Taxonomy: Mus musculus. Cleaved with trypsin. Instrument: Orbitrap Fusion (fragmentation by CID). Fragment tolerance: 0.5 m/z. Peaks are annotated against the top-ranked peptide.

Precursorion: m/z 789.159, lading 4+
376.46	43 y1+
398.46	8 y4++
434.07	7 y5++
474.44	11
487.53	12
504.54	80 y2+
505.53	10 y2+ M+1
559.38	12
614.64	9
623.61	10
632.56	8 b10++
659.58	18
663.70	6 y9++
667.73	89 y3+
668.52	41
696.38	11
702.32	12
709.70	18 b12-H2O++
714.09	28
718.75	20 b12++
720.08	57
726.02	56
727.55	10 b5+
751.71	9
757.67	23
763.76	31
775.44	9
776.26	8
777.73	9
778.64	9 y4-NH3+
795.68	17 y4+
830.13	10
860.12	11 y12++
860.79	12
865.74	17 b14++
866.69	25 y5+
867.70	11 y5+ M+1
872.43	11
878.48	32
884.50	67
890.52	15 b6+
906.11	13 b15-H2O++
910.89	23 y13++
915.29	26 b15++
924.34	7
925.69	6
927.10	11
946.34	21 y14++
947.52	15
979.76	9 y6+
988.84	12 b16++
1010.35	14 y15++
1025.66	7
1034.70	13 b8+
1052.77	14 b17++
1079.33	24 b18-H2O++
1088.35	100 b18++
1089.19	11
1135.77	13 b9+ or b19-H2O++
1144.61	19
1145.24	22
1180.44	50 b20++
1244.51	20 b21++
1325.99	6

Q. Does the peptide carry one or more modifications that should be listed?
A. Yes, it bears a TMT 6/10/11-plex tag on the N-terminus, oxidation on M14 and a TMT 6/10/11-plex tag on K24.

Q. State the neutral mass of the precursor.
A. With 1.00728 as the proton mass, (m/z − 1.00728) × 4 = 3152.607 Da.

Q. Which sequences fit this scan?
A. (tmt)-YYGGGYGSTQATFM(ox)VFQALAQYQK(tmt), probability 0.90

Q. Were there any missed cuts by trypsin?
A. None were missed.

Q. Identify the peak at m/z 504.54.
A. The ion y2+ accounts for m/z 504.54: the last 2 residues (QK), charge 1+.

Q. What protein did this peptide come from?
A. Complement C3 (C3, Q2UVX4, Bos taurus), residues 1260 to 1283.